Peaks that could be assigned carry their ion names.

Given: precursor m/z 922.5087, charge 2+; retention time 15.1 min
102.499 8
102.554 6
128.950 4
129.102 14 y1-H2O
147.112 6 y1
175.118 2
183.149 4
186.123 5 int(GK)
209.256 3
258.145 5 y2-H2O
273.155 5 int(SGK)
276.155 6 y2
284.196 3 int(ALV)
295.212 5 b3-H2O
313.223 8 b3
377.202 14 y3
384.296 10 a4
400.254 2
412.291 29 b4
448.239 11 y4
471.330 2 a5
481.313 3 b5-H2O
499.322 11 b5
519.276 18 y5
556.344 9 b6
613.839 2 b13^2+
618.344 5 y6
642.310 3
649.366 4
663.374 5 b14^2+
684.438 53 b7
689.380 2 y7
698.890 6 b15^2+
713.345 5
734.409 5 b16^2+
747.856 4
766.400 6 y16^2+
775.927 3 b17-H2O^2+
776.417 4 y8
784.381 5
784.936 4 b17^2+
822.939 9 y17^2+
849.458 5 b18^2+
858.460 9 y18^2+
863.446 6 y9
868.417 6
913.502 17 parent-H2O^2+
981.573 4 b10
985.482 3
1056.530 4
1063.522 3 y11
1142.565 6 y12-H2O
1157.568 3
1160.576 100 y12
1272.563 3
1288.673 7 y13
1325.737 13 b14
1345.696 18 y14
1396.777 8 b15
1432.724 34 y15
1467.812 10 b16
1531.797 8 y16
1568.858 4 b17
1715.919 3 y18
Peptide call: KALVSGKPAESSAVAATEK
Estimated confidence: 99%
Alternatives: none found
Modifications: none; Mass error: -1.2 ppm; Share of listed intensity explained: 89%; Bonds covered: 17 of 18; Organism: Homo sapiens; Measured neutral mass: 1843.003 Da; Termini: one end was not made by the enzyme; Residues the ladder does not order: A9-E10

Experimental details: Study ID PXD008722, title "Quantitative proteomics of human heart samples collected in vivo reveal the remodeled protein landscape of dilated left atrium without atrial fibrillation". Source species: Homo sapiens. Sample details: material: right atrium biopsy; clinical group: mitral valve regurgitation; fraction: 11. For digestion, trypsin was used. How were the spectra acquired? On Q Exactive, using HCD.